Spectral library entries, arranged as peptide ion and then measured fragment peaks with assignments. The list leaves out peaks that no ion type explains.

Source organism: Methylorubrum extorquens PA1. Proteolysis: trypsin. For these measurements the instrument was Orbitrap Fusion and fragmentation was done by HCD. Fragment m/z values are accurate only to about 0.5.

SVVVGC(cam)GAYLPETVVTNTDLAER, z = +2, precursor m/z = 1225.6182
[175.1,24] y1; [187.1,33] b2;
[286.1,100] b3; [304.2,34] y2;
[367.4,17] b4-H2O; [375.3,20] y3;
[385.2,19] b4; [424.3,34] b5-H2O;
[488.5,39] y4; [602.4,30] b6;
[631.6,17] a7; [712.4,35] b8-H2O;
[730.6,16] b8; [818.6,36] y7;
[875.6,43] b9-H2O; [893.6,27] b9;
[894.6,18] b9 M+1; [919.5,57] y8;
[1006.6,25] b10; [1007.7,12] b10 M+1;
[1018.7,28] y9; [1132.7,15] y21²⁺;
[1218.7,20] y11; [1444.9,99] y13;
[1445.9,92] y13 M+1; [1558.1,18] y14
Probability correct: 99%

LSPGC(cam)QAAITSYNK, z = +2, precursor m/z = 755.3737
[147.1,3] y1; [511.6,3] y4;
[612.5,10] y5; [655.4,100] y12²⁺;
[725.6,2] y6; [746.6,3] precursor-H2O²⁺;
[796.6,7] y7; [867.7,7] y8;
[995.7,2] y9; [1212.7,3] y11
Probability correct: 99%

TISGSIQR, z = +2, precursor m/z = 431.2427
[175.1,4] y1; [187.1,100] a2;
[215.2,13] b2; [286.3,2] y2-NH3;
[303.2,2] y2; [416.4,2] y3;
[503.4,3] y4; [560.4,7] y5;
[561.4,3] y5 M+1; [647.5,71] y6;
[648.5,25] y6 M+1
Probability correct: 99%

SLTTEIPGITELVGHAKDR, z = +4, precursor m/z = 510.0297
[173.1,55] a2; [175.1,24] y1;
[201.1,33] b2; [342.3,9] y6²⁺ or y9³⁺;
[465.2,100] y13³⁺; [489.4,12] y4;
[502.8,8] y14³⁺; [513.1,23] y9²⁺;
[532.4,8] b5; [563.8,42] y10²⁺;
[613.3,7] y17³⁺; [620.0,20] y11²⁺;
[648.8,49] y12²⁺; [683.5,14] y6;
[697.1,75] y13²⁺; [753.5,8] y14²⁺;
[782.5,11] y7; [818.4,11] y15²⁺
Probability correct: 99%

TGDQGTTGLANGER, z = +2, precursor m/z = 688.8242
[159.1,14] b2; [175.1,14] y1;
[256.1,6] b3-H2O; [274.1,37] b3;
[361.3,23] y3; [384.3,9] b4-H2O;
[402.3,27] b4; [441.3,13] b5-H2O;
[442.4,14] b5-NH3; [459.3,9] b5;
[475.3,39] y4; [476.3,8] y4 M+1;
[542.3,20] b6-H2O; [543.4,39] b6-NH3 or y11-H2O²⁺;
[546.4,78] y5; [552.5,12] y11²⁺;
[560.3,11] b6; [643.5,13] b7-H2O;
[659.5,28] y6; [661.6,11] b7;
[680.1,61] precursor-H2O²⁺; [716.6,100] y7;
[717.5,9] y7 M+1; [814.6,6] b9-NH3;
[817.6,79] y8; [818.6,10] y8 M+1;
[884.6,6] b10-H2O; [918.6,36] y9;
[919.6,7] y9 M+1; [957.6,14] y10-H2O;
[958.6,8] y10-H2O M+1; [975.6,83] y10;
[976.6,17] y10 M+1; [1086.7,7] y11-NH3
Probability correct: 99%